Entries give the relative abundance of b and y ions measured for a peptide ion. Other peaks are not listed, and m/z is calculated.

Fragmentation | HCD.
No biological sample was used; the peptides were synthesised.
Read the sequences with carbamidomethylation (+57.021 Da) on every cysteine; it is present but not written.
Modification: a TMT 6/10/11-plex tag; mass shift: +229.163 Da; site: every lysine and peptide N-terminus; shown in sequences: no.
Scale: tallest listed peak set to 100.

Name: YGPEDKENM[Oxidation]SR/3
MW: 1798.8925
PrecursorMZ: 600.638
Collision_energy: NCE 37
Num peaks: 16
175.119 20 y1
262.151 8 y2
393.234 21 b1
450.255 18 b2
505.269 17 y6 2+
523.229 4 y4
562.782 3 y7 2+
574.821 16 b6 2+
639.343 27 b7 2+
675.830 4 y9 2+
676.350 12 b4
696.364 31 b8 2+
704.340 11 y10 2+
769.882 4 b9 2+
791.377 100 b5
813.398 7 b10 2+

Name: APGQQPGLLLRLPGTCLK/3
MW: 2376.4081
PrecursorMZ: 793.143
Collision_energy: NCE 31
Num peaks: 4
301.207 50 b1
834.016 33 y13 2+
904.512 17 y6
1039.111 100 y17 2+

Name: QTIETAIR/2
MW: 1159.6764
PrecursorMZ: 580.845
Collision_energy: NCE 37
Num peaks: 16
175.119 100 y1
288.203 6 y2
351.711 1 y6 2+
358.229 38 b1
359.240 10 y3
402.235 3 y7 2+
459.276 27 b2
460.288 50 y4
572.361 44 b3
589.330 10 y5
701.403 52 b4
702.414 29 y6
802.451 42 b5
803.462 54 y7
873.488 56 b6
986.572 20 b7

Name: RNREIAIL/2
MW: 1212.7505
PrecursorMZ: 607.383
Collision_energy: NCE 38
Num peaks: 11
132.102 11 y1
245.186 18 y2
386.271 17 b1
393.233 52 b4 2+
449.775 29 b5 2+
485.293 100 b6 2+
500.314 8 b2
541.835 73 b7 2+
714.451 8 y6
828.494 21 y7
969.579 5 b6

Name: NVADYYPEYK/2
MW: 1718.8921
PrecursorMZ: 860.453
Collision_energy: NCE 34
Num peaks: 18
344.213 47 b1
376.276 27 y1
443.282 34 b2
514.319 20 b3
539.339 37 y2
629.346 87 b4
668.382 4 y3
765.434 100 y4
792.409 42 b5
928.498 24 y5
955.472 39 b6
1052.525 1 b7
1091.561 25 y6
1181.568 7 b8
1206.588 9 y7
1277.625 14 y8
1344.631 3 b9
1376.694 4 y9

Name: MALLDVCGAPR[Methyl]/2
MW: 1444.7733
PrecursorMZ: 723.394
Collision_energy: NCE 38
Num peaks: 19
189.135 68 y1
286.187 32 y2
357.224 8 y3
361.211 93 b1
414.246 13 y4
432.248 81 b2
545.332 70 b3
574.277 12 y5
658.416 29 b4
673.345 91 y6
773.443 100 b5
788.372 17 y7
872.511 23 b6
901.456 19 y8
1014.540 9 y9
1032.542 8 b7
1085.577 20 y10
1089.563 13 b8
1160.600 10 b9

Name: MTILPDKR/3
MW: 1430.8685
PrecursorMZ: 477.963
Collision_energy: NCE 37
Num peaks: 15
175.119 10 y1
266.692 100 y2 2+
361.211 6 b1
372.732 3 y4 2+
429.274 2 y5 2+
462.258 18 b2
485.816 1 y6 2+
532.377 4 y2
536.340 5 y7 2+
575.342 22 b3
629.386 4 b7 2+
688.427 13 b4
744.457 5 y4
857.541 2 y5
900.506 14 b6

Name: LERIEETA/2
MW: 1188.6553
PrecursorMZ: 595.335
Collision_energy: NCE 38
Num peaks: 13
191.103 60 y2
320.145 3 y3
343.254 29 b1
371.245 7 b4 2+
435.766 82 b5 2+
472.297 38 b2
500.287 100 b6 2+
550.811 34 b7 2+
628.398 5 b3
718.373 18 y6
847.416 21 y7
870.525 4 b5
999.567 7 b6

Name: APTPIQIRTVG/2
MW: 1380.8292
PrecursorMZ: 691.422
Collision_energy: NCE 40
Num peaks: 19
175.108 2 y2
276.155 2 y3
301.207 100 b1
398.260 6 b2
432.257 8 y4
442.272 3 y8 2+
499.308 35 b3
545.341 7 y5
553.848 10 b8 2+
604.372 3 b9 2+
653.906 2 b10 2+
673.399 9 y6
709.445 21 b5
786.483 4 y7
837.503 16 b6
883.536 21 y8
950.587 3 b7
984.584 3 y9
1081.636 50 y10

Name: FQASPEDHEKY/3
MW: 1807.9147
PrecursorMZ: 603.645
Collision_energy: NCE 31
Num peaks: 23
182.081 4 y1
377.239 8 b1
403.224 45 y4 2+
460.737 31 y5 2+
505.297 23 b2
539.339 80 y2
571.277 38 b8 2+
573.785 40 y7 2+
576.334 40 b3
617.301 8 y8 2+
635.799 44 b9 2+
652.820 4 y9 2+
663.366 99 b4
668.382 94 y3
716.849 3 y10 2+
805.441 30 y4
889.462 40 b6
920.468 20 y5
1004.489 100 b7
1049.510 11 y6
1146.563 19 y7
1233.595 5 y8
1304.632 3 y9

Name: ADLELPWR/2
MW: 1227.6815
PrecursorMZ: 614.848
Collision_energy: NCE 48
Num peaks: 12
175.119 59 y1
301.207 14 b1
361.198 4 y2
416.234 100 b2
458.251 23 y3
529.318 39 b3
571.335 25 y4
658.361 82 b4
700.378 2 y5
771.445 10 b5
813.462 15 y6
928.489 2 y7

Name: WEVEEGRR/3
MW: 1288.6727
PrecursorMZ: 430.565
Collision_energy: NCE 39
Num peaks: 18
166.114 2 y2 2+
175.119 67 y1
194.624 100 y3 2+
259.146 62 y4 2+
323.667 7 y5 2+
331.220 1 y2
373.201 25 y6 2+
416.250 25 b1
437.723 9 y7 2+
545.292 58 b2
558.288 5 b7 2+
644.361 13 b3
646.327 3 y5
745.395 4 y6
773.403 9 b4
874.438 3 y7
902.446 3 b5
959.467 1 b6